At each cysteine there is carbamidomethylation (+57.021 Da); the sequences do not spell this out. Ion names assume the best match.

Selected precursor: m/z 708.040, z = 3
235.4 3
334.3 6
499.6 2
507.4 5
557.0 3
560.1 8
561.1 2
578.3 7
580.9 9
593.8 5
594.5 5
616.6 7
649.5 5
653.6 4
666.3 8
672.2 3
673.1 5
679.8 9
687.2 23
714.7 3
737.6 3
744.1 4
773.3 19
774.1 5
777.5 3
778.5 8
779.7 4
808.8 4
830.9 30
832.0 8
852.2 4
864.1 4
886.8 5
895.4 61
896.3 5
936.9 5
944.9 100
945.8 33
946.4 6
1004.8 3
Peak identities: 507.4 is y5; 649.5 is y7 +AA; 778.5 is y8 +E; 580.9 is y11++ +RLL; 830.9 is y16++; 895.4 is y17++ +E; 334.3 is b3 +SM[Oxidation]V; 560.1 is b10++; 616.6 is b11++ +L; 673.1 is b12++ +L; 737.6 is b13++ +E; 852.2 is b16++ +AAS; 773.3 is y15++ or b14++; 944.9 is y18++ or b18++
Match: SM[Oxidation]VEDITGLRLLEAASVSSK
P(correct): 0.99
PTMs: oxidation on M2
Share of listed intensity explained: 62%
Bond coverage: 9 of 19
Protein: Desmoplakin (DSP, P15924)

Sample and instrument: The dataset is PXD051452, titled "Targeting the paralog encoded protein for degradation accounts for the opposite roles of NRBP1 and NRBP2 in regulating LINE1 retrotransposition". The sample was prepared from Homo sapiens. Experimental condition: strain: MCF-7; material: cells; extract: immunoprecipitate, in-gel trypsin digest. Digestion of the proteins employed trypsin. Fragment masses are of low resolution, good to about 0.5 m/z.